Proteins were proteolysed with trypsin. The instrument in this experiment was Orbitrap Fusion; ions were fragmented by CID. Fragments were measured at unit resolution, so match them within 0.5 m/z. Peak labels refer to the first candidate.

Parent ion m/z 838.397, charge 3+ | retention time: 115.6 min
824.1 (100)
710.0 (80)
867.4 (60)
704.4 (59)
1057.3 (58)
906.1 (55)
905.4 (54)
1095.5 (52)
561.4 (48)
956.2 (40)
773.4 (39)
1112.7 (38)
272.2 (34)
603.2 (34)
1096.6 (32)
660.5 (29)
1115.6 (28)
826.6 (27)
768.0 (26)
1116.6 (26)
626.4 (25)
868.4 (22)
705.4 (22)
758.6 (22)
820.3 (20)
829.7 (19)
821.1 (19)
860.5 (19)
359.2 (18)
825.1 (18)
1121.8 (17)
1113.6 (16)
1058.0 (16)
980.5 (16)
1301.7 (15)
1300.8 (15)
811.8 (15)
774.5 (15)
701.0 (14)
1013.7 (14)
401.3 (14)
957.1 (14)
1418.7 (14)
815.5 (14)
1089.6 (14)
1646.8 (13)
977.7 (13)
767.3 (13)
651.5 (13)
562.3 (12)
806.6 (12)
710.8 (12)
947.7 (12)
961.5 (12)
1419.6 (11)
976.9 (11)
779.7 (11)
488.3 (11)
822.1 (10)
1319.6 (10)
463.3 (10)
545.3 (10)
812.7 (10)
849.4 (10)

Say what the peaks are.
y2 272.2, y3 401.3, y4 488.3, y5 603.2, y6 704.4, y7 867.4, y8 980.5, y9 1095.5, b2 463.3, b3 626.4, b4 773.4, b5 860.5, b6 961.5, b7 1089.6, b7^2+ 545.3, b9 1319.6, b9^2+ 660.5, b10 1418.7, b10^2+ 710.0, b11^2+ 767.3, b12 1646.8, b12^2+ 824.1, b13^2+ 905.4, b14^2+ 956.2, b15^2+ 1013.7, b16^2+ 1057.3, b17^2+ 1121.8, y7-18 849.4, b9-18^2+ 651.5, b10-18^2+ 701.0, b11-18^2+ 758.6, b17-18^2+ 1112.7, y6 M+1 705.4, b4 M+1 774.5, y7 M+1 868.4, y9 M+1 1096.6, b10 M+1 1419.6

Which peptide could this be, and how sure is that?
(tmtpro)-GTYFSTQDDVDLYTDSEPR
Confidence: 0.99

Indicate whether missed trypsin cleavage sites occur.
No, none.

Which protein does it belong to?
Spermatogenesis-associated protein 2 (SPATA2, Q9UM82), residues 326 to 344.

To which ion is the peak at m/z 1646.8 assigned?
The signal at m/z 1646.8 is annotated b12: the first 12 residues (GTYFSTQDDVDL), charge 1+.